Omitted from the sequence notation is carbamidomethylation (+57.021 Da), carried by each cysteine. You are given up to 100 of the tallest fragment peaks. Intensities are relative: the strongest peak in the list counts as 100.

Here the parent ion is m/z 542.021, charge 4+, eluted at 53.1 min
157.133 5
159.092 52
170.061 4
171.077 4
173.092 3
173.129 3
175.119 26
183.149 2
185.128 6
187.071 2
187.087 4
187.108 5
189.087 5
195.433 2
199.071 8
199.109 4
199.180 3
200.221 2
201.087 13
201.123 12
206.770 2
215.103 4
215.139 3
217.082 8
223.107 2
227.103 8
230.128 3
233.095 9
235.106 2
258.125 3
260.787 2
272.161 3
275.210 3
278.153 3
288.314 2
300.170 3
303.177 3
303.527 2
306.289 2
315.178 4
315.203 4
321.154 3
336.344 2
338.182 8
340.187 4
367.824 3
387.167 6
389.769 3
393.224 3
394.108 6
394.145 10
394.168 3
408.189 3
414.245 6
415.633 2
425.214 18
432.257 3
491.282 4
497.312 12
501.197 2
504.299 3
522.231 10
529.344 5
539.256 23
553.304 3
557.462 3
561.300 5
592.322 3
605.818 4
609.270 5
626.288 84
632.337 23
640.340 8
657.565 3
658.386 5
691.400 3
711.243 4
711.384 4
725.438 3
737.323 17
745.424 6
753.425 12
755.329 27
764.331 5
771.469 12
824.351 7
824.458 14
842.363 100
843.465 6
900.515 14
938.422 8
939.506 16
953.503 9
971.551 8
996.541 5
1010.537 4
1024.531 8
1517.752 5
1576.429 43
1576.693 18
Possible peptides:
#1 RKEPELWAEALSESNSYR (firm, 99%)
Modifications: none | Chemical formula: C94H145N27O32 | Intensity explained: 59% | Bond coverage: 13 of 17 | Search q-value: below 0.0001 | Species: Schistosoma mansoni | Precursor neutral mass: 2164.055 Da
Peak annotations: 175.119 y1, 338.182 y2, 425.214 y3, 539.256 y4, 626.288 y5, 755.329 y6, 842.363 y7, 414.245 b3, 640.340 b5, 753.425 b6, 939.506 b7, 1010.537 b8, 605.818 b10++, 321.154 y2-NH3, 408.189 y3-NH3, 522.231 y4-NH3, 737.323 y6-H2O, 824.351 y7-H2O, 938.422 y8-NH3, 173.092 internal AE-CO, 173.129 internal LS-CO, 189.087 internal SE-CO, 199.071 internal SE-H2O, 199.109 internal EP-CO, 201.087 internal AE, 201.123 internal LS, 217.082 internal SE, 227.103 internal EP, 230.128 internal WA-CO, 258.125 internal WA, 272.161 internal ALS, 300.170 internal LW, 340.187 internal PEL, 387.167 internal WAE, 159.092 imm(W)
Further peaks fit a co-eluting peptide: IAELELLQR [z=2] - 185.128 b2, 303.177 y2, 529.344 y4, 658.386 y5, 771.469 y6, 900.515 y7, 971.551 y8

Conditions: The material is from Schistosoma mansoni. Conditions of this sample: material: esophageal fragment; time: adult, 45 days after mouse infection. The digesting enzyme was trypsin.